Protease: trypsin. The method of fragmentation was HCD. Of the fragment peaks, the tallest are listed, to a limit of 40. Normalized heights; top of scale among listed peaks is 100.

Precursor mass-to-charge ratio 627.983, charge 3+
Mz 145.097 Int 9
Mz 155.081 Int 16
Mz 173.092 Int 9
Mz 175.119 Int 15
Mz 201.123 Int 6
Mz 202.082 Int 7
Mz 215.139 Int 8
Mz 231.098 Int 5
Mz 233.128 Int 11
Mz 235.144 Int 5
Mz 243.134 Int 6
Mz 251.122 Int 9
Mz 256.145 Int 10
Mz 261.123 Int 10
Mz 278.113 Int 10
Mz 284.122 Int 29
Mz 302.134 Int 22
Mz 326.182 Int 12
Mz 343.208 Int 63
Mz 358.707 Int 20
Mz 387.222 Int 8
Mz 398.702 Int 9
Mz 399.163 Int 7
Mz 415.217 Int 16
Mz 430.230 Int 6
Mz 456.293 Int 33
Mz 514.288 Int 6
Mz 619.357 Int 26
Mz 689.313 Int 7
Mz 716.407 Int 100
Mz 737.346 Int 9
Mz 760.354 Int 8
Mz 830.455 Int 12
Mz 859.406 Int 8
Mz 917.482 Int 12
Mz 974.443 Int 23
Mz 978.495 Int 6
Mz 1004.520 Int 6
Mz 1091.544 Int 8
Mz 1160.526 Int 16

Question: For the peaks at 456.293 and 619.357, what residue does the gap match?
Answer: gap=163.064; residue=tyrosine (Y); residue mass=163.063

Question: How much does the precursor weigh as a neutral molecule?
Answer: By the relation M = (m/z − 1.00728) × 3, M is 1880.927 Da.

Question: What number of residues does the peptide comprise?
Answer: Residue count: 17.

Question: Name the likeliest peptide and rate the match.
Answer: ATEIVYNSSSNPYIPAR
Confidence: high, 99%

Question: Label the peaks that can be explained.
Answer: y1+ = 175.119; y3+ = 343.208; y4+ = 456.293; y5+ = 619.357; y6+ = 716.407; y6++ = 358.707; y7+ = 830.455; y8+ = 917.482; y9+ = 1004.520; y10+ = 1091.544; b2+ = 173.092; b3+ = 302.134; b4+ = 415.217; b5+ = 514.288; y3-NH3+ = 326.182; b2-H2O+ = 155.081; b3-H2O+ = 284.122; a2+ = 145.097; a4+ = 387.222; internal NS = 202.082; internal EI-CO = 215.139; internal TE = 231.098; internal PY-CO = 233.128; internal EI = 243.134; internal PY = 261.123; internal YN = 278.113

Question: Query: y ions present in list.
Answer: y1, y3, y4, y5, y6, y7, y8, y9 and y10.

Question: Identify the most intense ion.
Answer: m/z 716.407 represents y6+, namely the last 6 residues (PYIPAR), charge 1+.

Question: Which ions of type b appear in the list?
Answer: b2, b3, b4 and b5.

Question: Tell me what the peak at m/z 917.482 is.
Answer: Peak m/z 917.482 -> y8+: the last 8 residues (SNPYIPAR), charge 1+.